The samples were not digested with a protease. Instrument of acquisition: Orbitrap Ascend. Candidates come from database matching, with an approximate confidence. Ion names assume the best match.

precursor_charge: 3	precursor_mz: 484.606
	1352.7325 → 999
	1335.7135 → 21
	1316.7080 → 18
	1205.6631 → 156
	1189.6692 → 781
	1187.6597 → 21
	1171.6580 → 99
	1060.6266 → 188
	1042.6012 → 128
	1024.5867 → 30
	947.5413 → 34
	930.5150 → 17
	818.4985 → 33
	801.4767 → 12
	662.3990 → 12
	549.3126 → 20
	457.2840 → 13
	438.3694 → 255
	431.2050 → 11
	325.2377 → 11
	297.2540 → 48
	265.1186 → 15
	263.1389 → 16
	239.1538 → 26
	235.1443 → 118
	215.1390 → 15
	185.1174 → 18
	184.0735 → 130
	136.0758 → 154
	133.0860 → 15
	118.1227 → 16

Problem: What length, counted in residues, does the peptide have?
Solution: 11 residues in total.

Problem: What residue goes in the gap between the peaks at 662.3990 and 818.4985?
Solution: The observed gap, 156.0995, agrees with the residue mass of arginine (R), 156.1011.

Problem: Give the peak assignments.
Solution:
136.0758 → Y immonium
235.1443 → a(2)
263.1389 → b(2)
549.3126 → y(4)
662.3990 → y(5)
801.4767 → y(6)-17
818.4985 → y(6)
930.5150 → y(7)-17
947.5413 → y(7)
1060.6266 → y(8)
1171.6580 → y(9)-18
1189.6692 → y(9)
1335.7135 → y(10)-17
1352.7325 → y(10)

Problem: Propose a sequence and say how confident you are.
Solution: VYELERILNRF
How sure: 0.99
Next best: none close